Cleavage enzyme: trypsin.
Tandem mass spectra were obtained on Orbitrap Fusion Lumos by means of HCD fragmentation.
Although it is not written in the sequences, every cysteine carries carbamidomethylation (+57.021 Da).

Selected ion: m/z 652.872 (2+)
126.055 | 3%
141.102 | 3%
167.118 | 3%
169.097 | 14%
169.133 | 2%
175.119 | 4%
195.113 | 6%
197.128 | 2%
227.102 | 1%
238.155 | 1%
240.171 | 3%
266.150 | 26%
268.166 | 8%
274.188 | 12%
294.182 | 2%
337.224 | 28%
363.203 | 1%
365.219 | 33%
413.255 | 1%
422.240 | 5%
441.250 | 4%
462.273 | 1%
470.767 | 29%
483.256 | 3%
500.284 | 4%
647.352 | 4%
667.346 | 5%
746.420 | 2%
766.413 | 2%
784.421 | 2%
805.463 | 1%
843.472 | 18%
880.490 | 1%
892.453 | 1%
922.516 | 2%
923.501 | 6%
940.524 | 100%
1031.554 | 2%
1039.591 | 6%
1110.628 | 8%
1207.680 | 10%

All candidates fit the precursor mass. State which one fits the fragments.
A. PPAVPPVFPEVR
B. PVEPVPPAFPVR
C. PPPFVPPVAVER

Option A. The counts of b and y ions that match are 18 for A, 5 for B and 4 for C.

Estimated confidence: secure, 99%
Assignments:
- 940.524: y8
- 365.219: b4
- 470.767: y8^2+
- 337.224: a4
- 266.150: b3
- 843.472: y7
- 169.097: internal PA
- 274.188: y2
- 1207.680: y11
- 268.166: internal PAV
- 1110.628: y10
- 923.501: y8-NH3
- 195.113: b2
- 1039.591: y9
- 422.240: y7^2+
- 667.346: internal PPVFPE
- 647.352: y5
- 500.284: y4
- 175.119: y1
- 441.250: internal PPVF
- 141.102: internal PA-CO
- 483.256: y4-NH3
- 167.118: a2
- 197.128: internal VP
- 746.420: y6
- 294.182: internal VPP
- 1031.554: b10
- 922.516: y8-H2O
- 169.133: internal VP-CO
- 462.273: b5
- 238.155: a3
- 805.463: b8
- 227.102: internal PE